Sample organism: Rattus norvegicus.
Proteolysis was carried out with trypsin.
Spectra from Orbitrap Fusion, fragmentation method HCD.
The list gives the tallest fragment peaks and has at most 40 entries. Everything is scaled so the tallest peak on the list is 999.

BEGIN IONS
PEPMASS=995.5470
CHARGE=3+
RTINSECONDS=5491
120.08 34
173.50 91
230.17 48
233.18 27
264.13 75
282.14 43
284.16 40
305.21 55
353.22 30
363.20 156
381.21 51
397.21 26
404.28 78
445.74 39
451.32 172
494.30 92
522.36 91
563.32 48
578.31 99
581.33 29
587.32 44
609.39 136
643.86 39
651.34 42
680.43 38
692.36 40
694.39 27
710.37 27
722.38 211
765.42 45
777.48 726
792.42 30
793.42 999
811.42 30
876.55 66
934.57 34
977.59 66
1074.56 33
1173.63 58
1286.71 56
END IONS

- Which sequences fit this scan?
  [TMTpro]-VC[Carbamidomethyl]SAAPPSVLSETGFSLTVPASAK[TMTpro]
Match confidence: 99%

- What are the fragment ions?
  Imm-F (120.08); int(PPS-H2O) (264.13); int(PPS) (282.14); int(PSV) (284.16); intact tag (305.21); int(PPSV) (381.21); b(1) (404.28); y(1) (451.32); int(PPSVL) (494.30); y(2) (522.36); int(PPSVLS) (581.33); y(3) (609.39); b(3) (651.34); y(4) (680.43); a(4) (694.39); b(4) (722.38); a(5) (765.42); y(5) (777.48); b(5) (793.42); y(6) (876.55); y(7) (977.59); b(8) (1074.56); b(9) (1173.63); b(10) (1286.71)

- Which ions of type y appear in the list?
  y1, y2, y3, y4, y5, y6 and y7.

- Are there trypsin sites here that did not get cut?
  No.

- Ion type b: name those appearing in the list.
  b1, b3, b4, b5, b8, b9 and b10.